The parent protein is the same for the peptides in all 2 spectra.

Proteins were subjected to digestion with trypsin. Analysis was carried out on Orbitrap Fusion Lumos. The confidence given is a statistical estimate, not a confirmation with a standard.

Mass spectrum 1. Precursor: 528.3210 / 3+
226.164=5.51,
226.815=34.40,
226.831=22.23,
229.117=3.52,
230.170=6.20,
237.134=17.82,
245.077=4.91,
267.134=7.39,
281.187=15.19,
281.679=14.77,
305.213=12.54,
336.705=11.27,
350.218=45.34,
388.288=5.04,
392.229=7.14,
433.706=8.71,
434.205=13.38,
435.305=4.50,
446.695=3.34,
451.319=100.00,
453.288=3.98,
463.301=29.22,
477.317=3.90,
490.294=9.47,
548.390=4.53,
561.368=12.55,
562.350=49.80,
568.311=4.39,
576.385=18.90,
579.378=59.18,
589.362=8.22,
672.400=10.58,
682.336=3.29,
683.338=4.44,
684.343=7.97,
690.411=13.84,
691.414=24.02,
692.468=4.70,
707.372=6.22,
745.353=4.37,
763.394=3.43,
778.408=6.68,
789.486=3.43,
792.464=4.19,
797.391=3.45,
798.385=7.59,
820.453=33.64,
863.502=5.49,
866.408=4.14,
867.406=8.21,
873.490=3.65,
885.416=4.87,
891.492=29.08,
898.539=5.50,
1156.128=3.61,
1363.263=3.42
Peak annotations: 451.32 = y1+; 226.16 = y1++; 579.38 = y2+; 237.13 = b2+; 350.22 = b3+; 463.30 = b4+; 576.39 = b5+; 691.41 = b6+; 820.45 = b7+; 891.49 = b8+; 561.37 = y2-H2O+; 562.35 = y2-NH3+; 281.68 = y2-NH3++; 873.49 = b8-H2O+; 435.31 = a4+; 548.39 = a5+; 792.46 = a7+; 863.50 = a8+; 229.12 = LD internal; 245.08 = DE internal; 477.32 = HLLL internal; 305.21 = cleaved tag
Best candidate: VHLLLDEALQK(+304.21) (almost certain)

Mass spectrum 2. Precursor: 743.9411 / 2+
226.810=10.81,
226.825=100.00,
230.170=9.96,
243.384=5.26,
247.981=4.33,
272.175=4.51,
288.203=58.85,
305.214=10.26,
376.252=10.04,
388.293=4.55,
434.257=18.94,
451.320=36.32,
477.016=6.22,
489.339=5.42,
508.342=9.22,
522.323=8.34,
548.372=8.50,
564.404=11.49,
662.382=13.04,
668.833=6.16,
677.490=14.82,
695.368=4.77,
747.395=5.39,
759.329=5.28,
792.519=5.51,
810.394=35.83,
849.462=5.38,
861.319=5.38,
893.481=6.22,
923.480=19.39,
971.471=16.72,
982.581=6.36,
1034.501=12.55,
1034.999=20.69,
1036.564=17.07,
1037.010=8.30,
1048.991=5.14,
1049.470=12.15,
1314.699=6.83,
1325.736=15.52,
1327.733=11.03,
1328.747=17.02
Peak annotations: 451.32 = y1+; 564.40 = y2+; 677.49 = y3+; 792.52 = y4+; 982.58 = y5+; 434.26 = b1+; 695.37 = b3+; 810.39 = b4+; 923.48 = b5+; 1036.56 = b6+; 305.21 = cleaved tag
Best candidate: (+304.21)-EAW(+3.99)DIIK(+304.21) (highly likely)

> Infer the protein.
Acyl-coenzyme A dehydrogenase (Bd2174, Q6ML47).

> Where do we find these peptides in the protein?
EAWDIIK (165-171), VHLLLDEALQK (769-779).

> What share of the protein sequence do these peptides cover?
In residues: 18 of 816, or 2%.